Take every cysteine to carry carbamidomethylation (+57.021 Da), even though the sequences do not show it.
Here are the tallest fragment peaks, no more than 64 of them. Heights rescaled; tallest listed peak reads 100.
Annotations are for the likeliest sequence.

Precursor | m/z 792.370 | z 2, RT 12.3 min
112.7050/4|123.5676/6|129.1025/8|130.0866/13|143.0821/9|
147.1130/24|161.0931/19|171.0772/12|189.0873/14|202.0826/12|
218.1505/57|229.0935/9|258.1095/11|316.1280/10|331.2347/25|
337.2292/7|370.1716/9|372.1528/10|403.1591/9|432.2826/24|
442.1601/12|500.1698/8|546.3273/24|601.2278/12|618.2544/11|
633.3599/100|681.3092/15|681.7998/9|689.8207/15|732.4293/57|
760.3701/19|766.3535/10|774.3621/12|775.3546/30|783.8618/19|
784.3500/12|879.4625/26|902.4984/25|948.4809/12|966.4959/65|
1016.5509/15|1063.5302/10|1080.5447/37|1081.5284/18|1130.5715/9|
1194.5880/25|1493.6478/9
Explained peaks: 633.3599: y6; 966.4959: y9; 218.1505: y2; 732.4293: y7; 1080.5447: y10; 879.4625: y8; 902.4984: y9-CH4SO; 331.2347: y3; 1194.5880: y11; 147.1130: y1; 432.2826: y4; 546.3273: y5; 760.3701: parent-CH4SO^2; 783.8618: parent-NH3^2; 161.0931: a2; 689.8207: y13-NH3^2; 189.0873: b2; 130.0866: y1-NH3; 171.0772: b2-H2O; 202.0826: internal-SN; 948.4809: y9-H2O; 601.2278: b6-NH3; 618.2544: b6; 258.1095: b3-H2O; 316.1280: internal-SNN; 372.1528: b4-H2O; 229.0935: internal-NN; 403.1591: internal-SSNN; 129.1025: y1-H2O
Interpretation: TSSNNNSM(+15.99)VSNTLAK - 99%
Modifications: oxidation on M8 | Calculated mass: 1582.7257 Da | Share of listed intensity explained: 77% | Bond coverage: 12 of 14 | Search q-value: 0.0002 | Organism: Homo sapiens | Stretches of unproven order: T1-S2, S3-N4

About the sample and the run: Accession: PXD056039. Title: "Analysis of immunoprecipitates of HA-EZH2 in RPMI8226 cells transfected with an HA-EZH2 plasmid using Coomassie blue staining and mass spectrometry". The sample is from Homo sapiens. Sample conditions: strain: RPMI8226; material: myeloma cell line immunoprecipitate; genotype: transfected with HA-EZH2 plasmid; treatment: anti-HA immunoprecipitation (bait HA-EZH2); extract: anti-HA immunoprecipitate, SDS-PAGE gel band, trypsin digest. The digestion used trypsin. The measurements used LTQ Orbitrap as the mass spectrometer and HCD for fragmentation.